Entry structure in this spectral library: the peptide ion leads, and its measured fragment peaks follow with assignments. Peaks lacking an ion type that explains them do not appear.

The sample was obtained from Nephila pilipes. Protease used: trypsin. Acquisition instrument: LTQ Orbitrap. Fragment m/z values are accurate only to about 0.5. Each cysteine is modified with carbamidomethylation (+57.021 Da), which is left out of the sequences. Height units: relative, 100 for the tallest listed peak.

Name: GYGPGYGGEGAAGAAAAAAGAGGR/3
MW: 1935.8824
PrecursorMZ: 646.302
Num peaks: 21
232.2 3 y2
289.3 9 y3
360.4 10 y4
399.3 1 y5-H2O
417.3 46 y5
488.3 12 y6
559.3 7 y7
630.3 10 y8
654.3 7 b16 2+
689.8 26 b17 2+
701.4 5 y9
725.4 57 b18 2+
752.0 4 b19-H2O 2+
753.8 3 y19 2+
760.9 100 b19 2+
825.0 46 b21 2+
853.5 25 b22 2+
881.8 2 b23 2+
1037.4 2 b12
1094.4 1 b13
1236.5 4 b15
Match probability: 99%

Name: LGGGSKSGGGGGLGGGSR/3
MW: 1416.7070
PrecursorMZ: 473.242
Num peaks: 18
171.1 2 b2
319.3 5 y3
376.3 13 y4
387.8 2 y10 2+
433.2 100 y5
436.8 6 b12 2+
484.3 14 b13-H2O 2+
493.2 14 b13 2+
521.9 8 b14 2+
546.5 4 y6
567.5 3 y14 2+
596.1 3 y15 2+
603.4 4 y7
624.5 30 y16 2+
653.0 38 y17 2+
660.4 3 y8
758.4 3 b10
872.6 15 b12
Match probability: 99%

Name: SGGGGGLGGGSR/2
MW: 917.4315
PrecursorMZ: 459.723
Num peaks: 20
202.1 3 b3
241.2 3 b4-H2O
262.2 4 y2
298.2 5 b5-H2O
319.3 7 y3
355.3 17 b6-H2O
376.4 15 y4
387.8 21 y10 2+
416.3 9 y5-NH3 or y11 2+
433.3 100 y5
450.9 50 precursor-H2O 2+
468.2 37 b7-H2O
486.2 21 b7
525.4 11 b8-H2O
543.3 5 b8
546.4 23 y6
603.5 19 y7
660.5 16 y8
717.5 3 y9
774.7 8 y10
Match probability: 99%